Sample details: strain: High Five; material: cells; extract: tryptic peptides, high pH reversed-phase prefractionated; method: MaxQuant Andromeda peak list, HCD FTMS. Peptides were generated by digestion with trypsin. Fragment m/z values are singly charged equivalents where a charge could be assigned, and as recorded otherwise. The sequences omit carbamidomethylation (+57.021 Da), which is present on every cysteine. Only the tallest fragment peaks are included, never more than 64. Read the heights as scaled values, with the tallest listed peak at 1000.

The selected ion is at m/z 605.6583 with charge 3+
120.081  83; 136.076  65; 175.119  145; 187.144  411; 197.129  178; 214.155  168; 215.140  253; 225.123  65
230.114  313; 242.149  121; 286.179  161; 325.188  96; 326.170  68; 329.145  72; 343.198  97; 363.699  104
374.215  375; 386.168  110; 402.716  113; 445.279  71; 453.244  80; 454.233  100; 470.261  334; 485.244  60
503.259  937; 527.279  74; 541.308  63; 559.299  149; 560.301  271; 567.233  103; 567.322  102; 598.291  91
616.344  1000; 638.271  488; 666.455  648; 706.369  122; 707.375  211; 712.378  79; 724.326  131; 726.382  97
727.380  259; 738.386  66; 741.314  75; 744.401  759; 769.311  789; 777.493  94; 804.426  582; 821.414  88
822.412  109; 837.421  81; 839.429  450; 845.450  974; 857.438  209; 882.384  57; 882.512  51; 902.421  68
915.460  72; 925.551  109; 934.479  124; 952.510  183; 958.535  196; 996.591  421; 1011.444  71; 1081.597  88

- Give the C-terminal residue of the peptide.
  Arginine, symbol R.

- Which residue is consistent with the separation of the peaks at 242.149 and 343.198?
  A residue mass of 101.048, that of threonine (T), matches the observed gap of 101.049.

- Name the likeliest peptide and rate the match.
  QLTQIDGTLTQIEAQR - almost certain, 99%

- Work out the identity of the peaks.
  175.119 (y1); 187.144 (LT-CO internal); 197.129 (LT-H2O internal); 214.155 (a2); 215.140 (LT internal); 225.123 (b2-NH3); 230.114 (TQ internal); 242.149 (b2); 325.188 (b3-H2O); 326.170 (b3-NH3); 329.145 (EAQ internal); 343.198 (b3); 363.699 (y6-H2O(2+)); 374.215 (y3); 453.244 (b4-H2O); 454.233 (b4-NH3); 485.244 (y4-H2O); 503.259 (y4); 616.344 (y5); 727.380 (y6-NH3); 738.386 (b7-H2O); 744.401 (y6); 839.429 (b8-H2O); 845.450 (y7); 857.438 (b8); 952.510 (b9-H2O); 958.535 (y8)

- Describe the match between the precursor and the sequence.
  The m/z calculates to 605.6584, so the error is -0.2 ppm.

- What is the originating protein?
  Charged multivesicular body protein 4 (Snf7, A0A1V0JHU9, Spodoptera frugiperda), residues 75 to 90 (not unique: other genes encoding it, 2).

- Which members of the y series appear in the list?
  y1, y3, y4, y5, y6, y7 and y8.

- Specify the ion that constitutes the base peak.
  The ion at m/z 616.344 is y5, corresponding to the last 5 residues (IEAQR), charge 1+.